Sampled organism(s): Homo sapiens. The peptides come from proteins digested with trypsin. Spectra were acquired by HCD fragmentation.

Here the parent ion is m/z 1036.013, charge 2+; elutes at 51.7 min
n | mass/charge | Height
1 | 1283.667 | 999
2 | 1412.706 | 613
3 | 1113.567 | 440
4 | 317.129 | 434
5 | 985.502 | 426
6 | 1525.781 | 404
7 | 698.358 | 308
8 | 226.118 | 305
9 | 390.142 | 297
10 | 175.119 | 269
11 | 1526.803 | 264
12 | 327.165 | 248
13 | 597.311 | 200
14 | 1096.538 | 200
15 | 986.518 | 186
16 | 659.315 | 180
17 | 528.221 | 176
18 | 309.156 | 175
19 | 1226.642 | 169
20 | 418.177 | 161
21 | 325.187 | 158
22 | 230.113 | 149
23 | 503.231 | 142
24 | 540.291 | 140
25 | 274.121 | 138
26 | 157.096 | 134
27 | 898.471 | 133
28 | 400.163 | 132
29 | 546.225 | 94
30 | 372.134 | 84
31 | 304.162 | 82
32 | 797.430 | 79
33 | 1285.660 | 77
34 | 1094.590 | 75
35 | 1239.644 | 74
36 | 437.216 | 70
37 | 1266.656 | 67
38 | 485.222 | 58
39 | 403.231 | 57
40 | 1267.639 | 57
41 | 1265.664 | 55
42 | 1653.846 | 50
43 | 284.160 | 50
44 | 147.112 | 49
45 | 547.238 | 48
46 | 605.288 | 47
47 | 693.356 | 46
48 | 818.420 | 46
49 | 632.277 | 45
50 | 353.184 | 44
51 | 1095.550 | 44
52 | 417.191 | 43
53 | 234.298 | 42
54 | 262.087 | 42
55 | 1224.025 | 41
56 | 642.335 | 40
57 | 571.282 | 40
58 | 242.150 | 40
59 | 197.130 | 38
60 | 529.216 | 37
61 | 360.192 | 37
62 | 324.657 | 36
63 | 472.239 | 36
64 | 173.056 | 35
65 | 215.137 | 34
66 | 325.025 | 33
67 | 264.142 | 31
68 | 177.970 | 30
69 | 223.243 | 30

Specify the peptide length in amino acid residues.
Its length is 18 residues.

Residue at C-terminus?
R = arginine.

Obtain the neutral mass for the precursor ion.
With 1.00728 as the proton mass, (m/z − 1.00728) × 2 = 2070.011 Da.

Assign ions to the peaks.
y1 +R (175.119), y2 +E (304.162), y3 +V (403.231), y4 +H (540.291), y5 +G (597.311), y6 +T (698.358), y7 +V (797.430), y8 +T (898.471), y9 +S (985.502), y10 +Q (1113.567), y11 +L (1226.642), y12 +G (1283.667), y12 2+ (642.335), y13 +E (1412.706), y14 +L (1525.781), y15 +Q (1653.846), b1 +[Carbamyl]-L (157.096), b2 +C[Carbamidomethyl] (317.129), b3 +T (418.177), b4 +Q (546.225), b5 +L (659.315), y10-H2O (1095.550), y10-NH3 (1096.538), y12-H2O (1265.664), y12-NH3 (1266.656), y15-H2O 2+ (818.420), b3-H2O (400.163), b4-H2O (528.221), b4-NH3 (529.216), internal TQ (230.113), internal QL (242.150), internal C[Carbamidomethyl]T (262.087), internal C[Carbamidomethyl]TQ-H2O (372.134), internal C[Carbamidomethyl]TQ (390.142), internal TQLE (472.239), internal C[Carbamidomethyl]TQL (503.231)

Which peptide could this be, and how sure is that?
[Carbamyl]-LC[Carbamidomethyl]TQLEGLQSTVTGHVER
Reliability: secure
Close rivals: nothing close

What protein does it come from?
Enhancer of mRNA-decapping protein 4 (EDC4, Q6P2E9), residues 975 to 992.

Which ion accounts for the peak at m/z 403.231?
The m/z 403.231 peak is y3, meaning the last 3 residues (VER), charge 1+.